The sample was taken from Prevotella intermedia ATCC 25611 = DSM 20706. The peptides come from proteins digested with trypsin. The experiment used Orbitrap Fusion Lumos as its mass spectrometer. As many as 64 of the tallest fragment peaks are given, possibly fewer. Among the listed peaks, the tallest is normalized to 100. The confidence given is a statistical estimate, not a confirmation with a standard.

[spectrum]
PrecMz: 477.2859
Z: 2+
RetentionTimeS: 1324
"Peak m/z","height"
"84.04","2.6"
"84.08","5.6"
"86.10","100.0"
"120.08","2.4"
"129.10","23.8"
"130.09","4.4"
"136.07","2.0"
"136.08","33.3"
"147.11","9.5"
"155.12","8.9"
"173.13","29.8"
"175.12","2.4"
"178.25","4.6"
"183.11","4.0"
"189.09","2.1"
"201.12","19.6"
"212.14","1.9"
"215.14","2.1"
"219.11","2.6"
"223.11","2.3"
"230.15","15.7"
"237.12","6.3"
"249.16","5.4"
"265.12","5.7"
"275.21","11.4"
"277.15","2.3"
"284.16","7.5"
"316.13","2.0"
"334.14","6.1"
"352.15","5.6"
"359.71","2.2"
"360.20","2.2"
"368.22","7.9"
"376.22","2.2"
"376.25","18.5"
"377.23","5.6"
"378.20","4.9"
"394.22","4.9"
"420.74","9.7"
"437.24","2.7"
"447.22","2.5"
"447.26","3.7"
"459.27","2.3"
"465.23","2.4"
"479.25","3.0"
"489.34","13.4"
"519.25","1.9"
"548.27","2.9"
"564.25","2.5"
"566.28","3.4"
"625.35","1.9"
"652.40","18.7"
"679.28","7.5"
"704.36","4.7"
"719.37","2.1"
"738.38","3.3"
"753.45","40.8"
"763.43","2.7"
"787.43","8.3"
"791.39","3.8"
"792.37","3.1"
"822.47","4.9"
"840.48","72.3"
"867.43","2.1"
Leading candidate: ISTYITKK (99%)
Molecular formula: C44H76N10O13 | Precursor error: -2.2 ppm | Observed mass: 952.557 Da
Annotated peaks: 84.08 immonium K-NH3, 86.10 immonium L/I, 129.10 y1-H2O, 130.09 y1-NH3, 136.08 immonium Y, 147.11 y1, 173.13 a2, 183.11 b2-H2O, 189.09 internal-ST, 201.12 b2, 212.14 internal-TK-H2O, 215.14 internal-IT, 230.15 internal-TK, 237.12 internal-TY-CO, 249.16 internal-YI-CO, 265.12 internal-TY, 275.21 y2, 277.15 internal-YI, 284.16 b3-H2O, 334.14 internal-STY-H2O, 352.15 internal-STY, 368.22 y6-H2O++, 376.25 y3, 377.23 y6++, 378.20 internal-TYI, 420.74 y7++, 437.24 a4, 447.22 b4-H2O, 465.23 b4, 479.25 internal-TYIT, 489.34 y4, 652.40 y5, 753.45 y6, 822.47 y7-H2O, 840.48 y7